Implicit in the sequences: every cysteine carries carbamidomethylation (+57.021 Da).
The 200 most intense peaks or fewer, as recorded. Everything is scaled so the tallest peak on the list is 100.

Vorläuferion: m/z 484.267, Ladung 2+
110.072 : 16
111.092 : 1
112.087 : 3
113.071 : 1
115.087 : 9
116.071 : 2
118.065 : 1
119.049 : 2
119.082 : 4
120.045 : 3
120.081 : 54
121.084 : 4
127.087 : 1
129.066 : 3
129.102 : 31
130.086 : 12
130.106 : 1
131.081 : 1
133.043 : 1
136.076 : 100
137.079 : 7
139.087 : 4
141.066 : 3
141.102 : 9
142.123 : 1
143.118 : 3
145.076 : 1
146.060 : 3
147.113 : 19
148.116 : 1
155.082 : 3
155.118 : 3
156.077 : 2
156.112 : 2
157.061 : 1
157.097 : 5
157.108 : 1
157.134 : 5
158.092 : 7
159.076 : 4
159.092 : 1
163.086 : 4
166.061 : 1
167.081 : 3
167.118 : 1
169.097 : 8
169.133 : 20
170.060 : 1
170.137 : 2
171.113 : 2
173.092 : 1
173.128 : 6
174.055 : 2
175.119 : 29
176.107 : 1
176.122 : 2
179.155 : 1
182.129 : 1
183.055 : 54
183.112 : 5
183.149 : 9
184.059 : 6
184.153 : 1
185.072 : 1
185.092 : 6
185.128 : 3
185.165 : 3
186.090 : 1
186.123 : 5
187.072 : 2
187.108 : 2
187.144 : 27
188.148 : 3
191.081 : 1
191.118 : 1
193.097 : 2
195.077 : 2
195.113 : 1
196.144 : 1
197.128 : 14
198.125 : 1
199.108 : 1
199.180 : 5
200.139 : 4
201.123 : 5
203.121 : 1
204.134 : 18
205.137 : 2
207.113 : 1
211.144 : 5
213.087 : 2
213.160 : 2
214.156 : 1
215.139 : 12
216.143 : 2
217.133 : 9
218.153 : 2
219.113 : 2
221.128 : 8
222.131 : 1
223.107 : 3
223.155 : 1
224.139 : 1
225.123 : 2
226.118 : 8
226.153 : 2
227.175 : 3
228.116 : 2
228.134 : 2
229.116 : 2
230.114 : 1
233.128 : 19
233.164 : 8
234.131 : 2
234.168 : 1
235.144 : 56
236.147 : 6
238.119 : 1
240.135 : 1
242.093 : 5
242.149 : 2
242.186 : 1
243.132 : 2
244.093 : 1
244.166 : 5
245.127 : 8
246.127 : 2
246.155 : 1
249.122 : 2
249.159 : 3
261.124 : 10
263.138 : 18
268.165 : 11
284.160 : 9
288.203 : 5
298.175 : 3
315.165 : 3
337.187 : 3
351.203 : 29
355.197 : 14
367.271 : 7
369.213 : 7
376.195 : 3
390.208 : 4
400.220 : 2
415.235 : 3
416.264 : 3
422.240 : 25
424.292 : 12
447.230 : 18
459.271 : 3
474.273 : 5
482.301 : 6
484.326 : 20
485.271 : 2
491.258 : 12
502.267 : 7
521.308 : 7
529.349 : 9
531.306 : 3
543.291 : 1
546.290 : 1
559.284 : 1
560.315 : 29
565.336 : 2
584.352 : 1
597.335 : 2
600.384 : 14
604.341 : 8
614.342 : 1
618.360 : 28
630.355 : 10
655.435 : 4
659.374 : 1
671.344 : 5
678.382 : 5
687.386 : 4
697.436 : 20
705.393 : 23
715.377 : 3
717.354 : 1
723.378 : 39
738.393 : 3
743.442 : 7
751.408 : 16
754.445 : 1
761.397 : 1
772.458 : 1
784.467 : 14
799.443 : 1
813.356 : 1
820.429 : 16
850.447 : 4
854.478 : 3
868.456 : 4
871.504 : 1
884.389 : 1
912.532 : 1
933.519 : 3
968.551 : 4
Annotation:
| m/z | ion |
|---|---|
| 147.113 | y_1 |
| 204.134 | y_2 |
| 351.203 | y_3 |
| 422.240 | y_4 |
| 521.308 | y_5 |
| 618.360 | y_6 |
| 705.393 | y_7 |
| 868.456 | y_8 |
| 263.138 | b_2 |
| 546.290 | b_5 |
| 129.102 | y_1-H2O |
| 130.086 | y_1-NH3 |
| 186.123 | y_2-H2O |
| 187.108 | y_2-NH3 |
| 687.386 | y_7-H2O |
| 850.447 | y_8-H2O |
| 245.127 | b_2-H2O |
| 235.144 | a_2 |
| 268.165 | int. PVA |
| 284.160 | int. SPV |
| 355.197 | int. SPVA |
| 415.235 | int. PVAF |
| 120.081 | immonium F |
| 136.076 | immonium Y |
| 121.084 | immonium F isotope |
| 130.106 | y_1-H2O isotope |
| 137.079 | immonium Y isotope |
| 148.116 | y_1 isotope |
| 205.137 | y_2 isotope |
| 236.147 | a_2 isotope |
Sequence: VYSPVAFGK
Match probability: 99%
Mods: none
Calculated mass: 966.5175 Da
Explained intensity: 37%
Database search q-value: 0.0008
Order taken from the database: none

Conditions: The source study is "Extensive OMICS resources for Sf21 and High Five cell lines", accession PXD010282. Species in the dataset: Spodoptera frugiperda and Trichoplusia ni. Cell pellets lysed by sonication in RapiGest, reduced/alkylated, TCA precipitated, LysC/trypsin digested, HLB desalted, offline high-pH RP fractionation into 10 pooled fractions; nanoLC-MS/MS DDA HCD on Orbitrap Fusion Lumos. Recorded for this sample: strain: Sf21; material: cells; extract: tryptic peptides, high pH reversed-phase prefractionated; method: MaxQuant Andromeda peak list, HCD FTMS. Digestion of the proteins employed trypsin. The software merged each recognised isotope cluster into one peak at charge 1.